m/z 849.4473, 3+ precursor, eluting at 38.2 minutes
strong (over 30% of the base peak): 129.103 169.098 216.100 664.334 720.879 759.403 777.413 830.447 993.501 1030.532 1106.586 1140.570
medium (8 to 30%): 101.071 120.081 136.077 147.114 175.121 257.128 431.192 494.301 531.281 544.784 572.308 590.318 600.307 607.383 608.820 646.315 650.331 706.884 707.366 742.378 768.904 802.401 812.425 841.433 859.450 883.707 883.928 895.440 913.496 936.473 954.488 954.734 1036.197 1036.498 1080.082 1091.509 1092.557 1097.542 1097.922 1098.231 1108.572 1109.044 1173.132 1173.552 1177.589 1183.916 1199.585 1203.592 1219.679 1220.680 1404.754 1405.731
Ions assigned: {"y1": 175.121, "y4": 531.281, "y5": 646.315, "y6": 759.403, "y7": 830.447, "y8": 993.501, "y9": 1106.586, "y10": 1219.679, "b8": 812.425, "b12": 1199.585, "b12²⁺": 600.307, "b13²⁺": 664.334, "b14²⁺": 720.879, "b15²⁺": 777.413, "y6-NH3": 742.378, "y9-H2O²⁺": 544.784, "y15-NH3²⁺": 859.450, "b9-H2O": 895.440, "b15-NH3²⁺": 768.904, "b22-H2O²⁺": 1177.589, "internal-QQ": 257.128, "immonium Q": 101.071, "immonium F": 120.081, "immonium Y": 136.077, "y10+i": 1220.680}
Likeliest peptide: HRTAFAGATTGQQLLYALDEQVR
Chance of being right: 90%
Mods: none | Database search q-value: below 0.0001 | From protein: succinate dehydrogenase (DEACI_2530, A0A8S0X5Q6) | Protein positions: 120-142 | Organism: Acididesulfobacillus acetoxydans | Neutral mass: 2545.320 Da | Stretches of unproven order: H1-A8, T9-Q12, E20-V22

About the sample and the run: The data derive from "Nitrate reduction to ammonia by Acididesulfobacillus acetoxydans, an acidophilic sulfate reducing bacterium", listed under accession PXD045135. This sample is of Acididesulfobacillus acetoxydans origin. Experimental condition: strain: DSM 29876; material: cells; medium: anoxic basal medium with glycerol and yeast extract; time: mid-exponential phase; treatment: nitrate as electron acceptor (20 mM nitrate). For digestion, trypsin was used. Spectra were acquired by HCD fragmentation; the instrument was Orbitrap Exploris 480.